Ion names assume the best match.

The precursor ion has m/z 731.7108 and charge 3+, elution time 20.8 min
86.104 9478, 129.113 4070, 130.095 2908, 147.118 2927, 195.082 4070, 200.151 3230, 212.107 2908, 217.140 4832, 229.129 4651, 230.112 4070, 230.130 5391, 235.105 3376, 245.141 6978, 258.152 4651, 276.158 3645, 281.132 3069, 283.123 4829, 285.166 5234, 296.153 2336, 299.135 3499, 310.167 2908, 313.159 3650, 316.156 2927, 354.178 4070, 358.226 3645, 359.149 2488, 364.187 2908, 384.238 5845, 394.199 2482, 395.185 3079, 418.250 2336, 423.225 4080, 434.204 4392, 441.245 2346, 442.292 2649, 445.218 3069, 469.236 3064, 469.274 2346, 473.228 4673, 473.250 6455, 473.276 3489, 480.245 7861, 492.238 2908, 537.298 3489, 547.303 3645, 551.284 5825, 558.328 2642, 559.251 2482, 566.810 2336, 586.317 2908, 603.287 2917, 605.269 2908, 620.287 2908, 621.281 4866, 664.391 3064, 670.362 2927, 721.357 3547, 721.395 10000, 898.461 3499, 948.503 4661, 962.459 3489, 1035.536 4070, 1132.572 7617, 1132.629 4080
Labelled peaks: y1 147.118, b2-H2O 212.107, b2 230.112, y2-H2O 258.152, y2 276.158, internal PSN 299.135, b3-H2O 359.149, y3 423.225, internal PSNLG 469.236, y4 480.245, y5 551.284, y11^2+ 566.810, internal PFLDL 586.317, b5 621.281, y6 664.391, b6-CH4SO 670.362, y7 721.395, b8-CH4SO 898.461, y9 948.503, b8 962.459, y10 1035.536, y11 1132.572
Suggested sequence: TQM[+15.9949]PFLDLVPSNLGLAGFEK, 99%
Mods: oxidation on M3
Mass error: -3.7 ppm
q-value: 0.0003
Neutral mass: 2192.111 Da

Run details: Enzyme: trypsin.